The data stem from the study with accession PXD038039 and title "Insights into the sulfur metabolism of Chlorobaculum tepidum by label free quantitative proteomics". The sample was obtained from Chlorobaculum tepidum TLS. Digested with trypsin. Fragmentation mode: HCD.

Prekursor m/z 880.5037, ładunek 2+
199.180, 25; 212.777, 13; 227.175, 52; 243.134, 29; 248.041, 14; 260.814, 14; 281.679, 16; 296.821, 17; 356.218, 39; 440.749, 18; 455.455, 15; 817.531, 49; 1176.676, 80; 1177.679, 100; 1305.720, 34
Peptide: ILEVEPFDGIIIFVR, very likely
Modifications: none
Molecular formula: C85H134N18O22
Precursor error: +0.5 ppm
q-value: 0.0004
Protein match: ATP-dependent RNA helicase DeaD (deaD-1, Q8KET5)
Protein positions: 260-274
Measured neutral mass: 1758.993 Da
Order taken from the database: P6-D8, G9-R15
Interpreted peaks: 199.180 = a2; 227.175 = b2; 243.134 = int(LE); 356.218 = b3; 817.531 = y7; 1176.676 = y10; 1177.679 = y10+i; 1305.720 = y11